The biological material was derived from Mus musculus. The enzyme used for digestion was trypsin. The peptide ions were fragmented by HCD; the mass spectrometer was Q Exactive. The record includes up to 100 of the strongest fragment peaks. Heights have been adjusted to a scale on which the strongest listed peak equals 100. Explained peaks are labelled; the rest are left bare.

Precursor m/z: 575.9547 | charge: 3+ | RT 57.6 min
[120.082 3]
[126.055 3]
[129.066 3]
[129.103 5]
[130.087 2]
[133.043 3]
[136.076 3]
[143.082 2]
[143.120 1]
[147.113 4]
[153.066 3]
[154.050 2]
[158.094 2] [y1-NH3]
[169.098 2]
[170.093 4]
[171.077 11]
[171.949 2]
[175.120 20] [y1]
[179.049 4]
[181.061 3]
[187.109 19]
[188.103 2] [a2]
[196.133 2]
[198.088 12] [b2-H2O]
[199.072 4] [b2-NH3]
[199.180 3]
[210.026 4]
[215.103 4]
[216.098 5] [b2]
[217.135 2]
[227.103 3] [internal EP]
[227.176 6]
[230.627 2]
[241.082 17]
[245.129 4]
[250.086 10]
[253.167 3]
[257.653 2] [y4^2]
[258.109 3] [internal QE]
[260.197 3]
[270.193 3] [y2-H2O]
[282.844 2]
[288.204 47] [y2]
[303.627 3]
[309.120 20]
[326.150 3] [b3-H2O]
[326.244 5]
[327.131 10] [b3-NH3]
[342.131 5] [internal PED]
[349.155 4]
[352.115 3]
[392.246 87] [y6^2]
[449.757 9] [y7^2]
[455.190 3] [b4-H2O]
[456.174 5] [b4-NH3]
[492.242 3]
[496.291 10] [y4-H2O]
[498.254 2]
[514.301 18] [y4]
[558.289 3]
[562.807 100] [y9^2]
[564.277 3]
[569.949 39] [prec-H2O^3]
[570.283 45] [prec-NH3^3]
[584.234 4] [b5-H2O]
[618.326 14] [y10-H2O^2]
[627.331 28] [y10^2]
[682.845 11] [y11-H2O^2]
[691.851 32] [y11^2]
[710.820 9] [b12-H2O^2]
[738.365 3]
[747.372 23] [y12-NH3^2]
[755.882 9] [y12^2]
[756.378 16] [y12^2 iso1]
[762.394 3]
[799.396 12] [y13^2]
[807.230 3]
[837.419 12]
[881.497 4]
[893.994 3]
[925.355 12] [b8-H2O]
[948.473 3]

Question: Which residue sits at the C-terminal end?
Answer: Arginine, written R.

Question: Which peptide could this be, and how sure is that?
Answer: QSQEEPEDLRPEIR
Match confidence: 99%
Runners-up: n/a

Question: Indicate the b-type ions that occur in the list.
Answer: b2.

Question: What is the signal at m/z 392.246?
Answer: Ion y6^2 is the peak at m/z 392.246: the last 6 residues (LRPEIR), charge 2+.

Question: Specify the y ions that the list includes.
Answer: y1, y2, y4, y6, y7, y9, y10, y11, y12 and y13.

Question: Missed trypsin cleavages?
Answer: No, none.